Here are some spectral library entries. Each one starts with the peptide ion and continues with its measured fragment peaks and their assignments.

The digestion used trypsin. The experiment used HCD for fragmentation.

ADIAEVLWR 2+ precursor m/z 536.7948
[
mz 101.071 abund 2
mz 110.071 abund 2
mz 112.087 abund 2 [imm R-NH3]
mz 115.087 abund 3
mz 120.080 abund 1
mz 136.076 abund 2
mz 141.066 abund 10
mz 143.119 abund 1
mz 157.134 abund 6 [int IA-CO]
mz 158.093 abund 3 [y1-NH3]
mz 159.077 abund 8 [a2]
mz 159.092 abund 6 [imm W]
mz 175.119 abund 26 [y1]
mz 184.108 abund 4
mz 185.129 abund 7 [int IA]
mz 187.072 abund 12 [b2]
mz 199.072 abund 1
mz 201.087 abund 5 [int AE]
mz 201.123 abund 10 [int DI-CO]
mz 213.087 abund 1
mz 213.160 abund 1 [int VL]
mz 227.275 abund 7
mz 228.098 abund 1
mz 229.119 abund 4 [int DI]
mz 247.111 abund 3
mz 254.150 abund 5
mz 256.093 abund 9
mz 271.176 abund 1
mz 272.160 abund 1 [a3]
mz 272.177 abund 2
mz 280.167 abund 1
mz 282.146 abund 2 [b3-H2O]
mz 288.204 abund 3
mz 299.099 abund 6
mz 300.155 abund 22 [b3]
mz 314.170 abund 2 [int IAE]
mz 316.115 abund 2
mz 325.187 abund 2
mz 327.146 abund 2
mz 327.167 abund 2
mz 342.204 abund 1 [int EVL]
mz 344.172 abund 10 [y2-NH3]
mz 356.165 abund 1
mz 361.199 abund 14 [y2]
mz 371.193 abund 3 [b4]
mz 385.245 abund 2
mz 387.151 abund 2
mz 413.239 abund 2 [int IAEV]
mz 429.199 abund 2 [int DIAE]
mz 457.257 abund 6 [y3-NH3]
mz 474.283 abund 20 [y3]
mz 500.235 abund 3 [b5]
mz 545.319 abund 7
mz 573.351 abund 35 [y4]
mz 599.311 abund 2
mz 656.352 abund 4
mz 673.381 abund 7
mz 674.382 abund 10
mz 684.379 abund 4 [y5-H2O]
mz 702.394 abund 58 [y5]
mz 755.419 abund 3 [y6-H2O]
mz 773.431 abund 100 [y6]
mz 886.516 abund 18 [y7]
mz 1001.541 abund 5 [y8]
]
Certainty: 99%

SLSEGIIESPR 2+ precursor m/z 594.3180
[
mz 102.055 abund 2 [imm E]
mz 105.864 abund 1
mz 110.071 abund 2
mz 120.081 abund 2
mz 129.102 abund 2
mz 130.553 abund 1
mz 136.076 abund 3
mz 138.632 abund 2
mz 143.118 abund 4 [int GI-CO]
mz 150.904 abund 2
mz 171.113 abund 2 [int GI]
mz 173.129 abund 100 [a2]
mz 175.119 abund 6 [y1]
mz 189.087 abund 7 [int SE-CO]
mz 199.071 abund 2 [int SE-H2O]
mz 201.124 abund 26 [b2]
mz 217.082 abund 10 [int SE]
mz 227.273 abund 11
mz 228.461 abund 2
mz 243.134 abund 2 [int IE]
mz 252.136 abund 2
mz 255.146 abund 10 [y2-NH3]
mz 256.092 abund 4 [int SEG-H2O]
mz 270.145 abund 10 [b3-H2O]
mz 272.172 abund 6 [y2]
mz 274.104 abund 15 [int SEG]
mz 288.156 abund 6 [b3]
mz 300.156 abund 2 [int EGI]
mz 312.157 abund 2
mz 335.172 abund 3
mz 342.179 abund 4 [y3-NH3]
mz 353.182 abund 2
mz 359.205 abund 19 [y3]
mz 369.177 abund 4
mz 371.193 abund 2
mz 387.187 abund 5 [int LSEG]
mz 399.189 abund 1 [b4-H2O]
mz 438.199 abund 2
mz 456.208 abund 7 [b5-H2O]
mz 470.237 abund 3 [y4-H2O]
mz 488.247 abund 22 [y4]
mz 511.965 abund 1
mz 516.226 abund 2
mz 569.291 abund 2 [b6-H2O]
mz 587.300 abund 2 [b6]
mz 601.331 abund 58 [y5]
mz 632.690 abund 2
mz 714.415 abund 15 [y6]
mz 771.437 abund 60 [y7]
mz 857.432 abund 4
mz 882.340 abund 1
mz 882.469 abund 5 [y8-H2O]
mz 900.479 abund 22 [y8]
mz 969.500 abund 3 [y9-H2O]
mz 970.485 abund 2 [y9-NH3]
mz 987.511 abund 79 [y9]
mz 997.513 abund 1
mz 1162.392 abund 2
mz 1199.885 abund 2
]
Certainty: 99%